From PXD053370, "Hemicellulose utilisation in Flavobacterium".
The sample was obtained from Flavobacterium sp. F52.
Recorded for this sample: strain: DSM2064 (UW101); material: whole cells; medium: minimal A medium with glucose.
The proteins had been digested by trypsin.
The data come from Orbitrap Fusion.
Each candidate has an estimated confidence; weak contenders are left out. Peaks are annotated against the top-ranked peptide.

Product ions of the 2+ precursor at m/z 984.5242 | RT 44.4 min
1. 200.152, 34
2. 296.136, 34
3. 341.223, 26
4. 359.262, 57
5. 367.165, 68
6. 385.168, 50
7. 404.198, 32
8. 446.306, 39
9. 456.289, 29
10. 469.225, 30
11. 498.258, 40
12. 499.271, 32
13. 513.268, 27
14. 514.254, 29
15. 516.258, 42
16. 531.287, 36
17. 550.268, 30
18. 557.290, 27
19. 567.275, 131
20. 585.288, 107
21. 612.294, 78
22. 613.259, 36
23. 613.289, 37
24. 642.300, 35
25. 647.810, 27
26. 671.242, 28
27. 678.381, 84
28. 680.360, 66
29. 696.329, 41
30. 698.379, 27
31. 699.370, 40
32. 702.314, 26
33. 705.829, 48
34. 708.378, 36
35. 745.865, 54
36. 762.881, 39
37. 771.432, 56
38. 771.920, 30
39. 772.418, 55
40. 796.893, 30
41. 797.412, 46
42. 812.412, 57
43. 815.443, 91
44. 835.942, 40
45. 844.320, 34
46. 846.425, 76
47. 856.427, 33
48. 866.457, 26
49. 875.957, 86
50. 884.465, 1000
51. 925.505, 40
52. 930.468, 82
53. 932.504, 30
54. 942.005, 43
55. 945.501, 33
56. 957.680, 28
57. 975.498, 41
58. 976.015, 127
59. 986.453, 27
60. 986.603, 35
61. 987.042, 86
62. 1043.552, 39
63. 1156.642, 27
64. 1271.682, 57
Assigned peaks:
| m/z | ion |
|---|---|
| 359.262 | y3 |
| 678.381 | y6 |
| 815.443 | y7 |
| 930.468 | y8 |
| 1043.552 | y9 |
| 1156.642 | y10 |
| 771.432 | y14++ |
| 835.942 | y15++ |
| 884.465 | y16++ |
| 514.254 | b5 |
| 585.288 | b6 |
| 698.379 | b7 |
| 812.412 | b8 |
| 925.505 | b9 |
| 513.268 | y9-H2O++ |
| 875.957 | y16-NH3++ |
| 932.504 | y17-NH3++ |
| 567.275 | b6-H2O |
| 680.360 | b7-H2O |
| 796.893 | b15-NH3++ |
| 846.425 | b16-NH3++ |
| 557.290 | a6 |
| 976.015 | p-NH3++ |
| 498.258 | int. PESAI |
| 612.294 | int. PESAIN |
Candidate: SLPESAINLIDHTMSVLK 0.99
Modified residues: none
Elemental formula: C86H146N22O28S
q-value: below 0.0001
Neutral mass: 1967.034 Da
Order taken from the database: S1-L2, T13-S15, V16-K18